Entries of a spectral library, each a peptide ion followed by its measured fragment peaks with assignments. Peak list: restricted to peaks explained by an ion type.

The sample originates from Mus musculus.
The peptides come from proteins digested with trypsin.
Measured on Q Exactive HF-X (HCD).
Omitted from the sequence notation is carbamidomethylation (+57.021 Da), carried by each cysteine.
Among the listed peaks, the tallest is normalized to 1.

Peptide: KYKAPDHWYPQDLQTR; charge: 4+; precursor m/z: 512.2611
101.071|0.22 immonium Q
110.072|0.38 immonium H
136.076|0.94 immonium Y
159.092|0.43 immonium W
175.119|0.37 y1
276.167|0.35 y2
341.146|0.30 internal PQD
386.216|0.12 y3-H2O
387.198|0.21 y3-NH3
404.226|1.00 y3
420.717|0.17 b7^2
429.231|0.13 y7^2
485.235|0.15 internal QDLQ
517.312|0.49 y4
586.780|0.17 b9-NH3^2
595.293|0.86 b9^2
632.338|0.76 y5
643.826|0.15 b10^2
743.369|0.14 y6-NH3
765.361|0.29 b12^2
Confidence: very strong, 99%